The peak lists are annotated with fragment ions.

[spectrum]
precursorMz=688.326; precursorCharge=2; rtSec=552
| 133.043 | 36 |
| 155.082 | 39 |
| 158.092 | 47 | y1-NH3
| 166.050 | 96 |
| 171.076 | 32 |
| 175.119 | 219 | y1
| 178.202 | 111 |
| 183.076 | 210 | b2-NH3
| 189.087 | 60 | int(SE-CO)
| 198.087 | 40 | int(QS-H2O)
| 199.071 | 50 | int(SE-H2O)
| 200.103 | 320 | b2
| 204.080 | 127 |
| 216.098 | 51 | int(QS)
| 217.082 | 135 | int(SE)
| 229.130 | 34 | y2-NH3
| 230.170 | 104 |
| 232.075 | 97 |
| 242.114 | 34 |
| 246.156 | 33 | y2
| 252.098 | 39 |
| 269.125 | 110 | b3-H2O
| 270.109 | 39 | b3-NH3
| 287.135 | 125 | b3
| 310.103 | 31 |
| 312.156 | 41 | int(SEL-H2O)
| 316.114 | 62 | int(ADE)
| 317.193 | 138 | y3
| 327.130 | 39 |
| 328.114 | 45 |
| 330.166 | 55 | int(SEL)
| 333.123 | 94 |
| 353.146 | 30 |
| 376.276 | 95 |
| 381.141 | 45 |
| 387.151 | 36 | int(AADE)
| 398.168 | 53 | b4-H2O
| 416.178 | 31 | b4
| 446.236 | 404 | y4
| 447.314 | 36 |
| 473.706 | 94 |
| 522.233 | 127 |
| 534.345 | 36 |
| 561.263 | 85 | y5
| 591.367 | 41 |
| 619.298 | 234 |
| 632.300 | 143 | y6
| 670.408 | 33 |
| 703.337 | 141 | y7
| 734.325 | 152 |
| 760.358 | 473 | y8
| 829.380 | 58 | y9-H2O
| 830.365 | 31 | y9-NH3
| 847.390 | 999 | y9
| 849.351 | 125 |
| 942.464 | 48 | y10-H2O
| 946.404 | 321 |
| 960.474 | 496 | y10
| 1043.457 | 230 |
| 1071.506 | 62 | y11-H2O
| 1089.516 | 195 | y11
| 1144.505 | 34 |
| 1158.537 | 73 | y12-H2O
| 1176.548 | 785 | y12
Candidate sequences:
1. AQSELSGAADEAAR 0.99
Modifications: none
Cleavages seen: 12 of 13
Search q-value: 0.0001
Protein match: ATP synthase F(1) complex subunit delta, mitochondrial (Atp5f1d, Q9D3D9)
Protein's organism: Mus musculus
Neutral mass: 1374.637 Da
Residues whose order the peaks leave open: A1-Q2

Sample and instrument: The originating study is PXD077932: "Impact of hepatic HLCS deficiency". The sample was obtained from Mus musculus. Conditions of this sample: run type: fraction series; material: liver; genotype: Hlcs floxed; time: 24 h fasted; tmt mix: eGFP-injected control and iCre-injected Hlcs liver knockout; fraction: 1. The protein sample was treated with trypsin for digestion. How were the spectra acquired? On Orbitrap Fusion Lumos, using HCD.